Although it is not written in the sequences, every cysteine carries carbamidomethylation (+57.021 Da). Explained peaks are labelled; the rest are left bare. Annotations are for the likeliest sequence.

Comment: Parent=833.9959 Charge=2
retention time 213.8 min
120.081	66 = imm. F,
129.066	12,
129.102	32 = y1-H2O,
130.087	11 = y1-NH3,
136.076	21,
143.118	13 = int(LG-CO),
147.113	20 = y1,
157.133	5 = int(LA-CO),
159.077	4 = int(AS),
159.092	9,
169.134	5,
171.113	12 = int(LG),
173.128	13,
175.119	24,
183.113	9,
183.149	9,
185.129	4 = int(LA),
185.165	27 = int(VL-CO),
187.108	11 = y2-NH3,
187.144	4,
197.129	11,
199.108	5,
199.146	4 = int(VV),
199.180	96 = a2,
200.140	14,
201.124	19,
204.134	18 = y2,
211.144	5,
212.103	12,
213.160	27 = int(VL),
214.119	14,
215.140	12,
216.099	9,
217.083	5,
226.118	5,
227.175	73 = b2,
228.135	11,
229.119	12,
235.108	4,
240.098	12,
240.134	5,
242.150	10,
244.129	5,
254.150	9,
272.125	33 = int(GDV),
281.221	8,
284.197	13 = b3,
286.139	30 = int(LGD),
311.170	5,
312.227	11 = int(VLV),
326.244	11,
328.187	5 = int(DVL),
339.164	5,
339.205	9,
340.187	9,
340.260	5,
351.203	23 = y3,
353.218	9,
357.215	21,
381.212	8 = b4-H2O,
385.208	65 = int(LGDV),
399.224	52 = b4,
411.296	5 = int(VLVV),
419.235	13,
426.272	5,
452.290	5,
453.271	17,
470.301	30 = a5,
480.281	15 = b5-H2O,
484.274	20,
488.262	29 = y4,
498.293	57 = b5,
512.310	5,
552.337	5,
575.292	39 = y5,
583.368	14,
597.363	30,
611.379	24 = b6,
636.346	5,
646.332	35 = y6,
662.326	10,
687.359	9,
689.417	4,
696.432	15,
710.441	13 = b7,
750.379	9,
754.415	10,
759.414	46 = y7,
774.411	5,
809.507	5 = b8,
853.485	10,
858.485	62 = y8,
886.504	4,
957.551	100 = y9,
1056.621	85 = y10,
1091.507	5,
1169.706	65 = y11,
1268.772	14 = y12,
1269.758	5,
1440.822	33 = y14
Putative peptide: LLGDVLVVVLASHFGK
Assignment confidence: almost certain
Modifications: none | Precursor error: -2.7 ppm | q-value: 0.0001 | Measured neutral mass: 1665.977 Da | Stretches of unproven order: none

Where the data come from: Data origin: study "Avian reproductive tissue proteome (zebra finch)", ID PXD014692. The biological material was derived from Taeniopygia guttata. Protease: trypsin. How were the spectra acquired? On Q Exactive, using HCD.